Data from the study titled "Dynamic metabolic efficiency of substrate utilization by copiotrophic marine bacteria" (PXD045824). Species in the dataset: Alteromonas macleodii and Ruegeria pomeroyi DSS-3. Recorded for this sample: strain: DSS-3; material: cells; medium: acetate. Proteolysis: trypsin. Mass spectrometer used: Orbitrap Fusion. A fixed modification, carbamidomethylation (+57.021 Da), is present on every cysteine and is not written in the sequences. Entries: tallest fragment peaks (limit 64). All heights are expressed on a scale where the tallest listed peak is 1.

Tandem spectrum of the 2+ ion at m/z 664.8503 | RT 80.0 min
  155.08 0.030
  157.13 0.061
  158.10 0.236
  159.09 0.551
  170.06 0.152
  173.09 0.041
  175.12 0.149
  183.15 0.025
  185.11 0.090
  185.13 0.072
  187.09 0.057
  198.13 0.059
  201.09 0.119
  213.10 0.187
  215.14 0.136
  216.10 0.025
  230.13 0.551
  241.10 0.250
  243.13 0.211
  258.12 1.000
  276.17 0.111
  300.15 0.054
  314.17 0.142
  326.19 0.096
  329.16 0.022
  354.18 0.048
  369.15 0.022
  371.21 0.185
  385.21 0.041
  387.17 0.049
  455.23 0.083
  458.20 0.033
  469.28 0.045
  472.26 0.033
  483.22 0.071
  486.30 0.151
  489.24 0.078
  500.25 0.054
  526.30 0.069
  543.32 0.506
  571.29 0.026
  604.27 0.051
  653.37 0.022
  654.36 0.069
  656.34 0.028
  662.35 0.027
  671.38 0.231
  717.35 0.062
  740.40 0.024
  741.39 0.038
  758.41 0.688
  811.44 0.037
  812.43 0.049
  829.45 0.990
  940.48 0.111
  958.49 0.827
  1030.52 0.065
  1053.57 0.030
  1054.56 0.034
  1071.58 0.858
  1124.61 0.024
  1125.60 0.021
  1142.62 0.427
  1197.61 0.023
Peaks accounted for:
155.08: internal GP
157.13: internal AL-CO
159.09: imm W
175.12: y1
185.13: internal AL
215.14: internal IT
216.10: internal SQ
230.13: a2
243.13: internal LE
258.12: b2
276.17: y2
314.17: internal ALE
371.21: b3
385.21: internal ALEA
469.28: y4-NH3
472.26: a4
486.30: y4
500.25: b4
526.30: y5-NH3
543.32: y5
571.29: b5
653.37: y6-H2O
654.36: y6-NH3
656.34: parent-NH3^2+
671.38: y6
740.40: y7-H2O
741.39: y7-NH3
758.41: y7
811.44: y8-H2O
812.43: y8-NH3
829.45: y8
940.48: y9-H2O
958.49: y9
1053.57: y10-H2O
1054.56: y10-NH3
1071.58: y10
1124.61: y11-H2O
1142.62: y11
First choice: WALEASQGPITR
Match confidence: near certain, 99%
Elemental formula: C59H93N17O18
Calculated monoisotopic mass: 1327.6884 Da
Intensity explained: 81%
Protein: Sulfotransferase family protein (SPO3318, Q5LN94)
Location: 54-65
Species: Ruegeria pomeroyi
Measured neutral mass: 1327.686 Da
Likely also present: AEVAELLDGQER (2+), giving b2 201.09, b3 300.15, y4 489.24, y5 604.27, y6 717.35, y9 1030.52